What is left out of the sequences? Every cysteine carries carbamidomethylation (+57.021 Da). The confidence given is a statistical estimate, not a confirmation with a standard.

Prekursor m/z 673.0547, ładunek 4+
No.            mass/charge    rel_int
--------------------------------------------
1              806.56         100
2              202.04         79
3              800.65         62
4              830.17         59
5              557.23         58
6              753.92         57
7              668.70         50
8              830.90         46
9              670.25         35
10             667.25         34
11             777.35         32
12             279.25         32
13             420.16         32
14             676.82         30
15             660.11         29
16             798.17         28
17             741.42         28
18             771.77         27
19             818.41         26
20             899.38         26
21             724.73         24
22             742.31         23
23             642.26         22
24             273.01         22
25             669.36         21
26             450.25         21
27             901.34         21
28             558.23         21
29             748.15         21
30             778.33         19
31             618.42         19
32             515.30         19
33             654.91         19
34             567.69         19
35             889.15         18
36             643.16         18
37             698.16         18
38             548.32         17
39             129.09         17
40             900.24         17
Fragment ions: 420.16 y4, 557.23 y5, 279.25 y5++, 670.25 y6, 899.38 y8, 450.25 y8++, 698.16 y13++, 741.42 y14++, 676.82 y19+++, 724.73 y21+++, 753.92 y22+++, 777.35 y23+++, 806.56 y24+++, 830.17 y25+++, 202.04 b2, 273.01 b3, 668.70 precursor-H2O++++, 558.23 y5 iso1, 900.24 y8 iso1
Proposed peptide: SNASASSGHGNHTSSSSSFTQLHSSAR [99%]
Monoisotopic mass: 2688.1873 Da; Matched intensity: 58%; Bonds covered: 12 of 26; Observed mass: 2688.190 Da; Residues whose order the peaks leave open: S1-N2, S7-G8, H9-T13, S15-F19, T20-Q21, S24-R27

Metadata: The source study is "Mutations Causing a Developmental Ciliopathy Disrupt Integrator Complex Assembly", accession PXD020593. Species listed for the study: Drosophila melanogaster and Homo sapiens. The proteins had been digested by trypsin. The data come from Orbitrap Fusion. Low-resolution MS/MS; allow 0.5 m/z on fragment masses.